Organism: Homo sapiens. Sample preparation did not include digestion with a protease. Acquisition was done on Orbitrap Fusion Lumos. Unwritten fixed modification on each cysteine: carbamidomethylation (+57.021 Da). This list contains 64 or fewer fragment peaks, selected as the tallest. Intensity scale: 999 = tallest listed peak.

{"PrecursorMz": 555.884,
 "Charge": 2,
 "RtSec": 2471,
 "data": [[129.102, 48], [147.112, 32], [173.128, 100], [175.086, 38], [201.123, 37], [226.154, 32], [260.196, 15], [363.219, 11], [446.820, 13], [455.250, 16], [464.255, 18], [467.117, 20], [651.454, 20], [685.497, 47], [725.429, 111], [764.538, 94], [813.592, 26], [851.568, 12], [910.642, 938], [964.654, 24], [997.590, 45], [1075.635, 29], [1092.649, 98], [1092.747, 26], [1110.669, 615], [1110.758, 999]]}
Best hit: SLPKKLALLK, probability 0.99
Theoretical neutral mass: 1109.7536 Da
Bonds covered: 5 of 9
Source protein: Leydig cell tumor 10 kDa protein homolog (C19orf53, Q9UNZ5)
Order taken from the database: S1-L2, K5-L8
Identified fragments:
- 147.11: y1
- 260.20: y2
- 685.50: y6
- 813.59: y7
- 910.64: y8
- 201.12: b2
- 851.57: b8
- 964.65: b9
- 129.10: y1-H2O
- 173.13: a2
- 1110.76: precursor
- 651.45: internal-PKKLAL